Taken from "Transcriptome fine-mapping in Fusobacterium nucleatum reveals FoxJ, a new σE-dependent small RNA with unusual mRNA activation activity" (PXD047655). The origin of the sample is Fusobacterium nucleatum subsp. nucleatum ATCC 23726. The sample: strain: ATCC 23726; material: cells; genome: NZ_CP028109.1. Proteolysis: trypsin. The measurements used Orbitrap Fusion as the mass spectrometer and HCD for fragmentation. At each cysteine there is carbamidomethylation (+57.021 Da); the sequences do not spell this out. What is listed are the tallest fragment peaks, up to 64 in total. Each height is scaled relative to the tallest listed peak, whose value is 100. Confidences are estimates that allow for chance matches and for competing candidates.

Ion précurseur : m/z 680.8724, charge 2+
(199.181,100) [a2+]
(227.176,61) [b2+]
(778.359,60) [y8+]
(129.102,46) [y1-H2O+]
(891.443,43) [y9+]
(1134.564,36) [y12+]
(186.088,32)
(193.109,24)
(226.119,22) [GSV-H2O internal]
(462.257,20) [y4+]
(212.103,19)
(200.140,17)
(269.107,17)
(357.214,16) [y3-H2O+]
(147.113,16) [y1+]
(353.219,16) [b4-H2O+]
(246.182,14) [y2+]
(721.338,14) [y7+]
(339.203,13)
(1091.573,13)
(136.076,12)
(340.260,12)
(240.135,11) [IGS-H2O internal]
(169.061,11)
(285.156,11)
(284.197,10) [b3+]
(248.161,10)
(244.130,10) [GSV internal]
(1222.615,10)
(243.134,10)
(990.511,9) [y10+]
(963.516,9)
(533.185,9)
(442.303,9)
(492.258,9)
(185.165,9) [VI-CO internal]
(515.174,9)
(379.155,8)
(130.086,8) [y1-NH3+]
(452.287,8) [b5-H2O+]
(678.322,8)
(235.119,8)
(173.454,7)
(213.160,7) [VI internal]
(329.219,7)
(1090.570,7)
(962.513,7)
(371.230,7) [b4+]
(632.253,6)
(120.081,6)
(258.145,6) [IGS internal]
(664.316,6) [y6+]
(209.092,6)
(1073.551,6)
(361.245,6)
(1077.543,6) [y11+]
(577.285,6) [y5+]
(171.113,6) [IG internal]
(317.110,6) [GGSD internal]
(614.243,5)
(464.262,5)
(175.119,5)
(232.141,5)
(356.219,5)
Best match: LIGSVIGGSDSEVK, 50%; alternatively IIGSVIGGSDSEVK, 50%
Mass alone cannot separate the I and L versions.
Precursor neutral mass: 1359.730 Da